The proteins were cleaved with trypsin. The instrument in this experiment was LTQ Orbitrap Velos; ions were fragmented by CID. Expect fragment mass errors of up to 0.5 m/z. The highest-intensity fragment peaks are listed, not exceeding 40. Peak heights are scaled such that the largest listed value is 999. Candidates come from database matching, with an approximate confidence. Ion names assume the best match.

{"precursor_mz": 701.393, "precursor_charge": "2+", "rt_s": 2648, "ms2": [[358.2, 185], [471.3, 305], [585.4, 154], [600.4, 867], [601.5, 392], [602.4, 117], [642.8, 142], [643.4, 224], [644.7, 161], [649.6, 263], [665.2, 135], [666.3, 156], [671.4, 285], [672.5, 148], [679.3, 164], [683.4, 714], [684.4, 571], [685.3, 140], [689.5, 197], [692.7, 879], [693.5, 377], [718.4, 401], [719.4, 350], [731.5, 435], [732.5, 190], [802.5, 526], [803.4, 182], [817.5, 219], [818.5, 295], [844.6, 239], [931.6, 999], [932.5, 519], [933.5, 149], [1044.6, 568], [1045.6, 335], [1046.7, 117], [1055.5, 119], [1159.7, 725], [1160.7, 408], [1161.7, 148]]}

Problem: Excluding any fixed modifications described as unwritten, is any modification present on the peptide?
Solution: No, there is none to report.

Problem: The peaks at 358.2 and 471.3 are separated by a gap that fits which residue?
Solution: With a residue mass of 113.1, leucine or isoleucine (L/I) matches the gap of 113.1.

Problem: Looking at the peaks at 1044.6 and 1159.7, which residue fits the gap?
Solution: The peaks are 115.1 apart, matching aspartate (D) with residue mass 115.0.

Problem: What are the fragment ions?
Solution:
- 931.6: y(9)
- 692.7: precursor-H2O++
- 600.4: y(6)
- 1159.7: y(11)
- 1044.6: y(10)
- 802.5: b(7)
- 932.5: y(9) isotope
- 731.5: y(7)
- 1160.7: y(11) isotope
- 601.5: y(6) isotope
- 1045.6: y(10) isotope
- 471.3: b(4)
- 671.4: b(6)
- 844.6: y(8)
- 643.4: a(6)
- 732.5: y(7) isotope
- 358.2: b(3)
- 803.4: b(7) isotope
- 644.7: y(12)++
- 672.5: b(6) isotope
- 1055.5: b(10)

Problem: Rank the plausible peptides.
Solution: NKDISLMPGVSIK - high, 99%

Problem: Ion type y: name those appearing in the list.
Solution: y6, y7, y8, y9, y10, y11 and y12.

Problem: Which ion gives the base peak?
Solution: m/z 931.6 is assigned as y(9), that is, the last 9 residues (SLMPGVSIK), charge 1+.